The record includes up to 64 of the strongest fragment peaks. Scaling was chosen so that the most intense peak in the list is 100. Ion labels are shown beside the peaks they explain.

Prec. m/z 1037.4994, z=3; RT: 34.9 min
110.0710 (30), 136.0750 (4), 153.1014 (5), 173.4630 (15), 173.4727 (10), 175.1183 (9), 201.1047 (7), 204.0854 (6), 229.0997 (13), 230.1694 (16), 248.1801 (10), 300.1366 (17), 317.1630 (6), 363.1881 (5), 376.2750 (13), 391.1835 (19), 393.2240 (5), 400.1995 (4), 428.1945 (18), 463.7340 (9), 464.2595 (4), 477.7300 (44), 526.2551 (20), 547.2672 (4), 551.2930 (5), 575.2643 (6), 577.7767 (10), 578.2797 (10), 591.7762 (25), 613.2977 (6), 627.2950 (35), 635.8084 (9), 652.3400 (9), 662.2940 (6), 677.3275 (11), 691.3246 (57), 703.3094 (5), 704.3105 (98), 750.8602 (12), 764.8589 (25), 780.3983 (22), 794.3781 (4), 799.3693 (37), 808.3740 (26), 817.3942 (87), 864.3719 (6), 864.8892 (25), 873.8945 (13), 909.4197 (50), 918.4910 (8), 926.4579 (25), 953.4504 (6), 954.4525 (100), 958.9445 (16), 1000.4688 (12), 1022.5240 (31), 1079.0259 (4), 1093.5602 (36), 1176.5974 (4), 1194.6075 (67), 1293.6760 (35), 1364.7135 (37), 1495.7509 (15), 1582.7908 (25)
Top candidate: none found
Precursor neutral mass: 3109.476 Da

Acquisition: The sample is from Thermochaetoides thermophila. Conditions of this sample: strain: CGMCC 3.17990; material: mycelium; medium: CCM medium; time: 3 days growth; temperature: 30, 50 and 55 °C mixed in one TMT set; fraction: 13. enzyme=trypsin. Tandem mass spectra were obtained on Q Exactive Plus by means of HCD fragmentation.